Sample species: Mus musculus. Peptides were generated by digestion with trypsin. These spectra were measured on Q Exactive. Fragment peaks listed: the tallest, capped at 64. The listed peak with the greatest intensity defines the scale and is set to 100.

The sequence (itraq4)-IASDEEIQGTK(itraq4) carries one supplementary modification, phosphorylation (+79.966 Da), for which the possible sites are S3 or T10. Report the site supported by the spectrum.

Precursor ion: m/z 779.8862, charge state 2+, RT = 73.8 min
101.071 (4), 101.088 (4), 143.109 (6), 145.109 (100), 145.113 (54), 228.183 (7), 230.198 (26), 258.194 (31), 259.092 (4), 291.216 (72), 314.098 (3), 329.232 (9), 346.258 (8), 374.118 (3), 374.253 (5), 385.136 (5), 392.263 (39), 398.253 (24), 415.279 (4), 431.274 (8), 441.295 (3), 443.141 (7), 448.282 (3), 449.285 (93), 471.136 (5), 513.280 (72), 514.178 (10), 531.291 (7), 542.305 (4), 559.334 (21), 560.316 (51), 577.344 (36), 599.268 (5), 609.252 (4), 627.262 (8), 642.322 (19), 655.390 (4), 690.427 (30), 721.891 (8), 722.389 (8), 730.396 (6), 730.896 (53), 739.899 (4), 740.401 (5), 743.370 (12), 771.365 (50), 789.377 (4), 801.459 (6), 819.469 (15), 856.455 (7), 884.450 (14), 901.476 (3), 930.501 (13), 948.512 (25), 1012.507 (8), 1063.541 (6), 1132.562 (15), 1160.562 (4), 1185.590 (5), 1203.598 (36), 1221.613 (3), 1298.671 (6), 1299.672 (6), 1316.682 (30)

Take y2 at 392.263, y3 at 449.285 and y4 at 577.344: this evidence fits S3 and not T10. It is on S3, making the peptide (itraq4)-IAS(ph)DEEIQGTK(itraq4).

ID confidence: 99%
Ion assignments: whole tag 145.109, y3 449.285, y1 291.216, b4-H3PO4 513.280, prec-H3PO4^2+ 730.896, y4-NH3 560.316, prec-NH3^2+ 771.365, y2 392.263, y4 577.344, y10-H3PO4 1203.598, b1 258.194, y5 690.427, a1 230.198, y7 948.512, b3-H3PO4 398.253, y4-H2O 559.334, b5-H3PO4 642.322, y9-H3PO4 1132.562, y6 819.469, b7-H3PO4 884.450, y7-H2O 930.501, b2 329.232, b8-H3PO4 1012.507, y3-H2O 431.274, y8 1063.541, y6-H2O 801.459, y2-H2O 374.253, int. EE 259.092, Imm-Q 101.071, int. DEE 374.118